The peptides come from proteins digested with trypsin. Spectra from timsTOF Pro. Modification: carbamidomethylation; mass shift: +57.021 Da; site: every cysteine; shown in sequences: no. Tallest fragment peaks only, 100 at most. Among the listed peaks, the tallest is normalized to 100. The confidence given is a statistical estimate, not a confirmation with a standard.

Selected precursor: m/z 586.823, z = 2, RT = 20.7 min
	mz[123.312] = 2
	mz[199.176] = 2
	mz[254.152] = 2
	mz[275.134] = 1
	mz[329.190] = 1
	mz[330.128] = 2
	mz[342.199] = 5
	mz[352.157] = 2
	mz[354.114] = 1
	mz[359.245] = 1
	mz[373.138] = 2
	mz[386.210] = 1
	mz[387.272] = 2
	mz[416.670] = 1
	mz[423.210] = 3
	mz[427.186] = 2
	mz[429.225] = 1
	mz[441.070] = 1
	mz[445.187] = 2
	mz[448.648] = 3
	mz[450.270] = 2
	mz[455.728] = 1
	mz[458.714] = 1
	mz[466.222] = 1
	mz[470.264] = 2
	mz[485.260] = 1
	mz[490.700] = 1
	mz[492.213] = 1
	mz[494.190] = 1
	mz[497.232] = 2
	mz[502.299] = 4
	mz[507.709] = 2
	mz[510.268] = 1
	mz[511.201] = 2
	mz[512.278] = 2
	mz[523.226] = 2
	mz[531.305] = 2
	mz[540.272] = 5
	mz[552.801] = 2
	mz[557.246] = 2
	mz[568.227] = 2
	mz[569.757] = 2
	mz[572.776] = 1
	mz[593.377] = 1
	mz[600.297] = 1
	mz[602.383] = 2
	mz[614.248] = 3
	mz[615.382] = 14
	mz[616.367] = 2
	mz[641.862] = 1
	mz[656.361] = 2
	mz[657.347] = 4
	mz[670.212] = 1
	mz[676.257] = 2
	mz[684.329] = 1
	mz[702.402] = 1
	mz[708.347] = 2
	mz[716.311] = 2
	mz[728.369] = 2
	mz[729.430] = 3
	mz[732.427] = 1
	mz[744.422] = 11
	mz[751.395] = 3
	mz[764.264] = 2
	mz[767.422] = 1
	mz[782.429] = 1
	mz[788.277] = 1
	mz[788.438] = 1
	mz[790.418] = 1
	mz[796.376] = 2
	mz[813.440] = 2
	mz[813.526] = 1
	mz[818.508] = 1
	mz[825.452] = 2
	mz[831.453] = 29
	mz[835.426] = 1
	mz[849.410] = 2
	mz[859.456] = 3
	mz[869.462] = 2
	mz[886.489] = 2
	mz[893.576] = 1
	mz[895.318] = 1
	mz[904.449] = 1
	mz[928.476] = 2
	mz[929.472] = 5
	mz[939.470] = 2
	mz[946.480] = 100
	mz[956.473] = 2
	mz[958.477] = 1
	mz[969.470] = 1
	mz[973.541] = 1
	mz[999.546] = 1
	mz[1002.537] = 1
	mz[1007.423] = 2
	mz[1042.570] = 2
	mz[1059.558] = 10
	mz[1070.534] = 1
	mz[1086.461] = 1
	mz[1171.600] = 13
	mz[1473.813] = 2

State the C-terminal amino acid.
Arginine, symbol R.

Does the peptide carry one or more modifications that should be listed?
Nope.

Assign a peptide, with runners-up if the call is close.
LIDSEIDVLR - very strong, 99%

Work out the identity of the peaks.
  387.272 y3
  502.299 y4
  615.382 y5
  744.422 y6
  831.453 y7
  946.480 y8
  1059.558 y9
  342.199 b3
  813.440 y7-H2O
  928.476 y8-H2O
  929.472 y8-NH3
  540.272 b5-H2O

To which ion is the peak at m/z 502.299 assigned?
The identity of the m/z 502.299 peak is y4: the last 4 residues (DVLR), charge 1+.

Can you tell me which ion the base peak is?
m/z 946.480 represents y8, namely the last 8 residues (DSEIDVLR), charge 1+.

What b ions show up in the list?
b3.